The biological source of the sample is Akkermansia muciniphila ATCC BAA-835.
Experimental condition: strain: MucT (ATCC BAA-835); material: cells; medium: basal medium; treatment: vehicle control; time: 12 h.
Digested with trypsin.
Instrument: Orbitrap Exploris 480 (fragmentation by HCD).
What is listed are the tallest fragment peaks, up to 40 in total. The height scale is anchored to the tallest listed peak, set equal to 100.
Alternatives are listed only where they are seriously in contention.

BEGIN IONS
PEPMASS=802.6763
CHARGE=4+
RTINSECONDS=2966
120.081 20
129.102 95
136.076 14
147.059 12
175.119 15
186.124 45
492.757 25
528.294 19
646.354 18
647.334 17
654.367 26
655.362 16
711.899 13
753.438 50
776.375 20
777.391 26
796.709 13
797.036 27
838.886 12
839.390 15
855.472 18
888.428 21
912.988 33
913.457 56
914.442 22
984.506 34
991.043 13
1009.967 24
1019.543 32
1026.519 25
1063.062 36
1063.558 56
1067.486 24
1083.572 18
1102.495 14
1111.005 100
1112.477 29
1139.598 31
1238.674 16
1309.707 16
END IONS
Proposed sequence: VGNRQVVC[+71.0371]GVSGGVDSTVLAVLLHEAGVNMR [0.75]
Measured neutral mass: 3206.676 Da
Fragment matches: a2 (129.102); y1 (175.119); b9++ (492.757); y12-H2O++ (646.354); y6 (647.334); b6 (654.367); y12++ (655.362); y13++ (711.899); b7 (753.438); y7 (776.375); y16++ (855.472); y17++ (912.988); b9 (984.506); y19++ (991.043); y20++ (1019.543); y9 (1026.519); y21++ (1063.062); y21++ isotope (1063.558); b10 (1083.572); y10 (1139.598); y11 (1238.674); y12 (1309.707)